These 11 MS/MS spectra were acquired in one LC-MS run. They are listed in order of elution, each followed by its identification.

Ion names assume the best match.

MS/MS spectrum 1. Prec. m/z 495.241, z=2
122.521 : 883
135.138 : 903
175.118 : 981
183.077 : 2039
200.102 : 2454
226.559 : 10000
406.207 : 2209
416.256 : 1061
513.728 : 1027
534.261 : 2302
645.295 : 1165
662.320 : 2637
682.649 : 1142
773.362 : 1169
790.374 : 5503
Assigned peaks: y1 at 175.118 | b2-NH3 at 183.077 | b2 at 200.102 | y4 at 406.207 | y5 at 534.261 | y6-NH3 at 645.295 | y6 at 662.320 | y7 at 790.374
Peptide: AQQQQGSSR (99%)
Cleavages seen: 5 of 8 | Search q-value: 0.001 | Source protein: DNA/RNA-binding domain-containing protein (FOMPIDRAFT_1048453, S8EA49)

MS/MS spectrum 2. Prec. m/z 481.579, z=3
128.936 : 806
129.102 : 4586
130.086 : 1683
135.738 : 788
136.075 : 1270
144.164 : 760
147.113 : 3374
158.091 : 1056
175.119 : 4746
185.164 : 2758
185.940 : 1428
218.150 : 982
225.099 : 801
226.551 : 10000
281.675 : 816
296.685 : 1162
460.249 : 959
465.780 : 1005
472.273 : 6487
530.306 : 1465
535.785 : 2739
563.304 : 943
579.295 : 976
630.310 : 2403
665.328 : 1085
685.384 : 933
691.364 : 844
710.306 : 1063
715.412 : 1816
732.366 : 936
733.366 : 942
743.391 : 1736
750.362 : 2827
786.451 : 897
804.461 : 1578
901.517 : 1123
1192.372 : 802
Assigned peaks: y1-NH3 at 158.091 | y1 at 175.119 | y5 at 530.306 | y10^2 at 535.785 | y11^2 at 579.295 | y13^2 at 665.328 | b7-H2O at 710.306 | y7 at 715.412
Peptide: IGDSPEEGKGGQIR (90%)
Cleavages seen: 6 of 13 | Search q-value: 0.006 | Source protein: J domain-containing protein (FOMPIDRAFT_1026237, S8DSZ0)

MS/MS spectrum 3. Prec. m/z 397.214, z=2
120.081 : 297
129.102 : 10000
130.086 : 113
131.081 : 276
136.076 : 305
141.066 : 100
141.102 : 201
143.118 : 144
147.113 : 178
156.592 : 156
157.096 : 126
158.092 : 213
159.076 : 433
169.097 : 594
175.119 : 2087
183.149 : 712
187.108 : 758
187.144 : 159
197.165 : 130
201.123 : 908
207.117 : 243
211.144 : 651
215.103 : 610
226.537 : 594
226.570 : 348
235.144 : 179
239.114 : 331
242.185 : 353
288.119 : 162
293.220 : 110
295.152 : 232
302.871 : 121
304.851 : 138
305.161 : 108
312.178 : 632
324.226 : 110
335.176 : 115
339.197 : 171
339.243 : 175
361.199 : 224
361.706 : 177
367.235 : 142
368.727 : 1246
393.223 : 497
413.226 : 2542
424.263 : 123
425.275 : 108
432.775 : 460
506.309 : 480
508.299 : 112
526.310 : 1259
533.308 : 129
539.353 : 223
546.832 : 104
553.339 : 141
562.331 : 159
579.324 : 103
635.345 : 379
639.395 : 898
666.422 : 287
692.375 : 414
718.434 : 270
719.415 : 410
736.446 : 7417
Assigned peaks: imm(F) at 120.081 | a2 at 131.081 | b2-H2O at 141.066 | y1-NH3 at 158.092 | b2 at 159.076 | y1 at 175.119 | b3 at 288.119 | y2-NH3 at 305.161 | y3 at 393.223 | y4 at 506.309 | y5 at 635.345 | y6 at 692.375
Peptide: TGELAFR (90%)
Cleavages seen: 5 of 6 | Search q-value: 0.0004
Probable second peptide in the scan: VDLKPLITHR [z=3] - b2 at 215.103 | y2 at 312.178 | y3 at 413.226 | y4 at 526.310 | y5 at 639.395 | b6 at 666.422 | y6 at 736.446

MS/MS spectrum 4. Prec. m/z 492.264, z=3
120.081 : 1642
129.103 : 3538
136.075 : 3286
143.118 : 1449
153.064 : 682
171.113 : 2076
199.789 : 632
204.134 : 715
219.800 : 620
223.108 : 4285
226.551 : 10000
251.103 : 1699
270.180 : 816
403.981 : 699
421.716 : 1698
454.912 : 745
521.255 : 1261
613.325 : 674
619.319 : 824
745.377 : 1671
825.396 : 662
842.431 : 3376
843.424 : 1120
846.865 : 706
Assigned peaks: y1-H2O at 129.103 | imm(Y) at 136.075 | a2 at 223.108 | b2 at 251.103 | internal-VAV at 270.180 | y7^2 at 421.716 | y6 at 745.377 | y7-NH3 at 825.396 | y7 at 842.431
Peptide: SYVAVLPPDEKEK (90%)
Cleavages seen: 3 of 12 | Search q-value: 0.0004 | Source protein: Methyltransferase type 11 domain-containing protein (FOMPIDRAFT_1021214, S8G7U6)

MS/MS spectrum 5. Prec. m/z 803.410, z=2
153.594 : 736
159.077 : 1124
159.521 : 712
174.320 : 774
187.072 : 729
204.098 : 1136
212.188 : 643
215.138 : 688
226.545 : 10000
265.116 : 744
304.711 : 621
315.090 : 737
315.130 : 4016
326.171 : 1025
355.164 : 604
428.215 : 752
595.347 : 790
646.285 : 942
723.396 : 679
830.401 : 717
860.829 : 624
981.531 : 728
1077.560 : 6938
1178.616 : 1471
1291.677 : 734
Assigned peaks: a2 at 159.077 | b2 at 187.072 | internal-LT at 215.138 | b3 at 315.130 | internal-PEQ at 355.164 | b4 at 428.215 | y5 at 595.347 | internal-PEQQY at 646.285 | y9 at 1077.560 | y10 at 1178.616
Peptide: DAQLTPEQQYALTK (90%)
Cleavages seen: 5 of 13 | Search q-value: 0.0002 | Source protein: TauD/TfdA-like domain-containing protein (FOMPIDRAFT_1026099, S8DQ07)

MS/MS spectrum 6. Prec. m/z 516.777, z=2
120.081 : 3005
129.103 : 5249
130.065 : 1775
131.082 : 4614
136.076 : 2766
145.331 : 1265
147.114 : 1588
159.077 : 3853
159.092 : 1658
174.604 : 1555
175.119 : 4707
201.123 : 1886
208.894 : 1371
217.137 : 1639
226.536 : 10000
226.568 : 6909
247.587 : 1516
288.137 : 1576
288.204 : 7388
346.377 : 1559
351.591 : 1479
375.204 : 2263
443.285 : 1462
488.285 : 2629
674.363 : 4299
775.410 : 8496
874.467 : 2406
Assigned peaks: a2 at 131.082 | b2 at 159.077 | imm(W) at 159.092 | y1 at 175.119 | y4 at 488.285 | y5 at 674.363 | y6 at 775.410
Peptide: SAVTWLAER (99%)
Cleavages seen: 5 of 8 | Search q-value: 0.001 | Source protein: FAD/NAD-binding domain-containing protein (FOMPIDRAFT_58838, S8FA24)

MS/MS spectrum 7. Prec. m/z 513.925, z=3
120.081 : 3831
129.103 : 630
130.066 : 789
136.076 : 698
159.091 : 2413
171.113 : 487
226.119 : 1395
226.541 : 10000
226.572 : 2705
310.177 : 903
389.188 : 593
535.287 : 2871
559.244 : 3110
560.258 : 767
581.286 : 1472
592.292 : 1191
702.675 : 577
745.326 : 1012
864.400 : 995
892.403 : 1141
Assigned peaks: imm(F) at 120.081 | y1-H2O at 129.103 | imm(Y) at 136.076 | imm(W) at 159.091 | internal-PQ at 226.119 | y2 at 310.177 | y4 at 535.287 | b5 at 559.244 | b6 at 745.326 | a7 at 864.400 | b7 at 892.403
Peptide: RGETDWFLPQYK (90%)
Cleavages seen: 5 of 11 | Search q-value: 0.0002 | Source protein: NADP-dependent oxidoreductase domain-containing protein (FOMPIDRAFT_1054845, S8EYW1)

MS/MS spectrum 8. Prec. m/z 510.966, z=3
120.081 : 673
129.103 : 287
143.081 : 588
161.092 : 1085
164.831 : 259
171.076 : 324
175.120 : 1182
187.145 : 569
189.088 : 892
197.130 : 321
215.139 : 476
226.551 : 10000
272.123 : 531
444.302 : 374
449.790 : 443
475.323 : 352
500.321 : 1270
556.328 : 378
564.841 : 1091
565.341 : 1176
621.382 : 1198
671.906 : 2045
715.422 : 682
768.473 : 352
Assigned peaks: a2 at 161.092 | b2-H2O at 171.076 | y1 at 175.120 | internal-TL-CO at 187.145 | b2 at 189.088 | internal-TL-H2O at 197.130 | internal-TL at 215.139 | b3-H2O at 272.123 | y3 at 444.302 | y7^2 at 449.790 | y8^2 at 500.321 | y4-NH3 at 556.328 | y9^2 at 564.841 | y9^2 iso1 at 565.341 | y10^2 at 621.382 | y11^2 at 671.906 | y12^2 at 715.422 | y6-NH3 at 768.473
Peptide: TSTLETILVEIRR (99%)
Cleavages seen: 8 of 12 | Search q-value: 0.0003 | Source protein: UBC core domain-containing protein (FOMPIDRAFT_1145863, S8E8P4)

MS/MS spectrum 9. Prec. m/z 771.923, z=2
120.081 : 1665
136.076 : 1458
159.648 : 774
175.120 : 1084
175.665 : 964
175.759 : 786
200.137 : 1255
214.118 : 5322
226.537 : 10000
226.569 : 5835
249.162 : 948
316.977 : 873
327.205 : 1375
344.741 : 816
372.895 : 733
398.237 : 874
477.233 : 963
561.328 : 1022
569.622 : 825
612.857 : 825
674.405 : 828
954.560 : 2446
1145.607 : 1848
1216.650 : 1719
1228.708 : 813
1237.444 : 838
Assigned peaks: b2 at 214.118 | b3 at 327.205 | b4 at 398.237 | y5 at 561.328 | y6 at 674.405 | y10 at 1145.607 | y11 at 1216.650
Peptide: VNLADDLQISLDVK (90%)
Cleavages seen: 5 of 13 | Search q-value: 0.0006 | Source protein: Oxidative stress survival Svf1-like protein (FOMPIDRAFT_96051, S8G5T7)

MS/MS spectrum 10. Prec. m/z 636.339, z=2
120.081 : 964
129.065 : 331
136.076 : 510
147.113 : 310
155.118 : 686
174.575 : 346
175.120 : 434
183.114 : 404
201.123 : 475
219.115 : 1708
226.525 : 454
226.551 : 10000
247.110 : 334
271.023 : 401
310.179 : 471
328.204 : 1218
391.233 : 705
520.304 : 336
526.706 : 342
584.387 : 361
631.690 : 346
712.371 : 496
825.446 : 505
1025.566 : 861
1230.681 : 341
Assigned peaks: imm(F) at 120.081 | y1 at 147.113 | b2-CH4SO at 183.114 | a2 at 219.115 | b2 at 247.110 | y3 at 391.233 | y6 at 712.371 | y7 at 825.446 | y9 at 1025.566
Peptide: M[Oxidation]VSLISFSPFK (99%)
Cleavages seen: 5 of 10 | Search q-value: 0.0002

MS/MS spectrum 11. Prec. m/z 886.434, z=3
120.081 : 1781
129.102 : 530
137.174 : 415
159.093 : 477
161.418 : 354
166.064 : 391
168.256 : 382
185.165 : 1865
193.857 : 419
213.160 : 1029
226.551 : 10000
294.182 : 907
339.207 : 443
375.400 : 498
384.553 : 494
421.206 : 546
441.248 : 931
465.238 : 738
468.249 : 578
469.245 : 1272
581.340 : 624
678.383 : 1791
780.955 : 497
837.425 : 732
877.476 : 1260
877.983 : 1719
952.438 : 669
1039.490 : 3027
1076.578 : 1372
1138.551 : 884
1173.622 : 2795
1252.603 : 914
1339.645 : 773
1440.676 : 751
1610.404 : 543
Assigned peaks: imm(F) at 120.081 | imm(W) at 159.093 | a2 at 185.165 | b2 at 213.160 | y6 at 837.425 | y7 at 952.438 | y8 at 1039.490 | y9 at 1138.551 | y10 at 1252.603 | y11 at 1339.645 | y12 at 1440.676
Peptide: IVFGSSPSTAAQATSNVSDWYELAR (90%)
Cleavages seen: 8 of 24 | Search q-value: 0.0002 | Source protein: Uncharacterized protein (FOMPIDRAFT_66542, S8DST3)

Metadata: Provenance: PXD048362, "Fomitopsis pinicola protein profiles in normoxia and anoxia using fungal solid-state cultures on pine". Sample source (organism): Fomitopsis pinicola. Digestion enzyme: trypsin. Acquisition was done on Orbitrap Exploris 480.